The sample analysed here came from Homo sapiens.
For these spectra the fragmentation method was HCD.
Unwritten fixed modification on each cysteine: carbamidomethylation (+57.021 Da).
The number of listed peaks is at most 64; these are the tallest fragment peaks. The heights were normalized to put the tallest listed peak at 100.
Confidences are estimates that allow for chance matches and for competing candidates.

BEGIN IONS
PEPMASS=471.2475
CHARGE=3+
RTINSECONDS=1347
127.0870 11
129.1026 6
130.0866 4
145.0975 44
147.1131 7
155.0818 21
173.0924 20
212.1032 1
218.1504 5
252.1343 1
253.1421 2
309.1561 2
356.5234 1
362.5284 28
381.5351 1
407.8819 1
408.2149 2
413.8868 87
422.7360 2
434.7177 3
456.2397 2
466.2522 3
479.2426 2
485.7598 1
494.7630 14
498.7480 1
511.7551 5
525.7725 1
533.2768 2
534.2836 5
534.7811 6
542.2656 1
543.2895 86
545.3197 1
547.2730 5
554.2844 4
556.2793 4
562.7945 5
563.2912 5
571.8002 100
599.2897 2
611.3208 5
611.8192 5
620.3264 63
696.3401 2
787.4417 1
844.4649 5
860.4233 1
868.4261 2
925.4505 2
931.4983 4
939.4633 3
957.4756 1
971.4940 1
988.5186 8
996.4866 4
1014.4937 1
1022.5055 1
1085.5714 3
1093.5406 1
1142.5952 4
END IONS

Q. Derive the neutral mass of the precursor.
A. 1410.721 Da; that is (m/z − 1.00728) times 3.

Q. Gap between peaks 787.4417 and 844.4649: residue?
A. Gap 57.0232: glycine (G), residue mass 57.0215.

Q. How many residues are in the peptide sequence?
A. 15 amino acid residues.

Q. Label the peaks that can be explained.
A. 147.11 is y_1, 218.15 is y_2, 787.44 is y_7, 844.46 is y_8, 422.74 is y_8++, 931.50 is y_9, 466.25 is y_9++, 988.52 is y_10, 494.76 is y_10++, 1085.57 is y_11, 543.29 is y_11++, 1142.60 is y_12, 571.80 is y_12++, 381.54 is y_12+++, 620.33 is y_13++, 413.89 is y_13+++, 173.09 is b_2, 868.43 is b_10, 434.72 is b_10++, 129.10 is y_1-H2O, 130.09 is y_1-NH3, 971.49 is y_10-NH3, 485.76 is y_10-H2O++, 534.28 is y_11-H2O++, 534.78 is y_11-NH3++, 562.79 is y_12-H2O++, 563.29 is y_12-NH3++, 611.32 is y_13-H2O++, 611.82 is y_13-NH3++, 155.08 is b_2-H2O, 252.13 is b_3-H2O, 309.16 is b_4-H2O, 145.10 is a_2, 212.10 is internal GPG, 542.27 is internal PGSGSR

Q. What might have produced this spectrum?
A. TAPGPGSGSRPTQAK (99%)